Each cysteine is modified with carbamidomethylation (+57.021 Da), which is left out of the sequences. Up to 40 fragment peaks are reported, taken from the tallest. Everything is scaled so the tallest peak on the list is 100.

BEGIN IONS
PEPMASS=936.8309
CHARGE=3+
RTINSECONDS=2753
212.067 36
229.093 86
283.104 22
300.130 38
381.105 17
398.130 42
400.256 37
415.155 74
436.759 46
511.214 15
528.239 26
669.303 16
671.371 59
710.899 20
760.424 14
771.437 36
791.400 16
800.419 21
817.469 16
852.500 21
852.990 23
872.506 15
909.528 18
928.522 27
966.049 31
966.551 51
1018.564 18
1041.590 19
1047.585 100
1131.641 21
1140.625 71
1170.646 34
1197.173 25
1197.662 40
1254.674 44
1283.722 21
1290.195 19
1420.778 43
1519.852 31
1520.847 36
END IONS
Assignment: NNADLWYNLAIVHIELKEPNEALK at M+1
Match confidence: probable, 90%
Molecular formula: C128H199N33O38; Protein: Protein O-mannosyl-transferase TMTC3 (TMTC3, Q6ZXV5); Protein positions: 595-618; Taxon: Homo sapiens; Measured neutral mass: 2807.471 Da (M+1 peak)
Assignments:
| m/z | ion |
|---|---|
| 212.067 | b2-NH3+ |
| 229.093 | b2+ |
| 283.104 | b3-NH3+ |
| 300.130 | b3+ |
| 398.130 | b4-NH3+ |
| 415.155 | b4+ |
| 511.214 | b5-NH3+ |
| 528.239 | b5+ |
| 671.371 | y6+ |
| 710.899 | y12++ |
| 760.424 | y13++ |
| 800.419 | y7+ |
| 852.500 | y15++ |
| 928.522 | y8+ |
| 966.049 | y17++ |
| 966.551 | y17++ 13C |
| 1041.590 | y9+ |
| 1047.585 | y18++ |
| 1140.625 | y19++ |
| 1170.646 | y10+ |
| 1197.173 | y20++ |
| 1254.674 | y21++ |
| 1283.722 | y11+ |
| 1290.195 | y22++ |
| 1420.778 | y12+ |
| 1519.852 | y13+ |
| 1520.847 | y13+ 13C |

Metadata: The sample analysed here came from Homo sapiens. Fragmented using HCD.